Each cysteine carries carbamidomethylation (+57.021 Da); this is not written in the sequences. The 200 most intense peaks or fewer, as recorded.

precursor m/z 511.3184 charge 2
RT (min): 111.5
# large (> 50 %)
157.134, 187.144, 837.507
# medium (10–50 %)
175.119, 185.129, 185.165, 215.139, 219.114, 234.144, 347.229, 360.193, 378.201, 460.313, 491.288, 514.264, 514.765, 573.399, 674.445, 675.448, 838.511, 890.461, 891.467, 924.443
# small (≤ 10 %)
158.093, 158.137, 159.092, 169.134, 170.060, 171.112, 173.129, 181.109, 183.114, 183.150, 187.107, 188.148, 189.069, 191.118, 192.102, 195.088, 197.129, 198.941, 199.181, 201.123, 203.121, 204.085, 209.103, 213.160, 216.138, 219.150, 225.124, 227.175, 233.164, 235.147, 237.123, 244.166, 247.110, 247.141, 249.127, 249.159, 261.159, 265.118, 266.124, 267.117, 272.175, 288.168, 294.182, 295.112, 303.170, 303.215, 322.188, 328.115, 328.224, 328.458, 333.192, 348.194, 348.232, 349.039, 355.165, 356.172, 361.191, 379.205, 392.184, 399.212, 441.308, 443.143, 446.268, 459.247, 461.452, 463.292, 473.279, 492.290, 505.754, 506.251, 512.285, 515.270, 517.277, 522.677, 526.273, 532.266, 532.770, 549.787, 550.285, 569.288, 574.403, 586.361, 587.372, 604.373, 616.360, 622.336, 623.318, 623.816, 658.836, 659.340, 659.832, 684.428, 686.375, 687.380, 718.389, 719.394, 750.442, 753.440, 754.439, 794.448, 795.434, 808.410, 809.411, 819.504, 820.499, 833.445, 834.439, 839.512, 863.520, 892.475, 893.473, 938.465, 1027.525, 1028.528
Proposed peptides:
1. AIYTLILSK (prob. 0.99)
Modifications: none | Monoisotopic mass: 1020.6219 Da | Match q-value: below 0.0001 | Protein match: Tetratricopeptide repeat protein (aq_1989, O67796) | Position in protein: 552-560 | Protein's organism: Aquifex aeolicus | Neutral mass: 1020.622 Da
Peaks accounted for: [(234.144, "y2"), (347.229, "y3"), (460.313, "y4"), (573.399, "y5"), (674.445, "y6"), (837.507, "y7"), (185.129, "b2"), (348.194, "b3"), (216.138, "y2-H2O"), (819.504, "y7-H2O"), (157.134, "a2"), (328.224, "internal-TLI"), (360.193, "internal-IYT-H2O"), (378.201, "internal-IYT"), (441.308, "internal-TLIL"), (491.288, "internal-IYTL"), (158.137, "a2 13C"), (235.147, "y2 13C"), (348.232, "y3 13C"), (379.205, "internal-IYT 13C"), (492.290, "internal-IYTL 13C"), (574.403, "y5 13C"), (675.448, "y6 13C"), (838.511, "y7 13C"), (839.512, "y7 13C2")]
Further peaks fit a co-eluting peptide: TLAFAHGFNIHFR (3+), giving y1 175.119, b2 215.139, y2 322.188, y3 459.247, y5 686.375, y6 833.445, y7 890.461, y8 1027.525

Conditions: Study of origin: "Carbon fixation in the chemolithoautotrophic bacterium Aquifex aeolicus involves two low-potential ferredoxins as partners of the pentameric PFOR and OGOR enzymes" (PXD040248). This one is from Aquifex aeolicus. Sample details: strain: VF5; material: cells; medium: SME mineral medium with thiosulfate under H2/CO2; time: late exponential phase; extract: total protein extract (5% SDS), S-Trap digestion. The protein sample was treated with trypsin for digestion. These are HCD spectra acquired on Q Exactive.